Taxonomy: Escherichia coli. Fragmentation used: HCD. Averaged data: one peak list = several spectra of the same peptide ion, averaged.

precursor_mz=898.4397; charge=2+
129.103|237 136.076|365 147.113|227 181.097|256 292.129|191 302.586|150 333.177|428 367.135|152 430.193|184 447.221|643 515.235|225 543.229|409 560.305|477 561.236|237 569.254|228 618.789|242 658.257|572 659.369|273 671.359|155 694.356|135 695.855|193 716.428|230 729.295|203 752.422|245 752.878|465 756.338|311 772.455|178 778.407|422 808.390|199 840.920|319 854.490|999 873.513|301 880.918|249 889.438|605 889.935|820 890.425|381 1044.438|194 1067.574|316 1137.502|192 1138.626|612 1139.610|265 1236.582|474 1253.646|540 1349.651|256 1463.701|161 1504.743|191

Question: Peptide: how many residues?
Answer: Residue count: 17.

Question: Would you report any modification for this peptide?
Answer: Yes. Modification(s): deamidation on N6.

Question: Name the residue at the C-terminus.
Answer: Lysine [K].

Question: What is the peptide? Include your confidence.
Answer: YQGGHN[+0.9840]AGHTLVINGEK (prob. 99%)

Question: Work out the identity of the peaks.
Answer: y1 (147.113) | y3 (333.177) | y4 (447.221) | y5 (560.305) | y6 (659.369) | y7 (772.455) | y8 (873.513) | y10 (1067.574) | y11 (1138.626) | y12 (1253.646) | y13²⁺ (695.855) | y15 (1504.743) | y15²⁺ (752.878) | b2 (292.129) | b5 (543.229) | b6 (658.257) | b7 (729.295) | b11 (1137.502) | b11²⁺ (569.254) | b12 (1236.582) | b12²⁺ (618.789) | b13 (1349.651) | b14 (1463.701) | y1-H2O (129.103) | y4-NH3 (430.193) | y16-NH3²⁺ (808.390) | a5 (515.235) | p-H2O²⁺ (889.438) | p-NH3²⁺ (889.935) | int. GGHN[+0.9840] (367.135) | immonium Y (136.076) | p-NH3²⁺ isotope (890.425)

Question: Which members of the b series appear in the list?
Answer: b2, b5, b6, b7, b11, b12, b13 and b14.

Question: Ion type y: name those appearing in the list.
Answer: y1, y3, y4, y5, y6, y7, y8, y10, y11, y12, y13 and y15.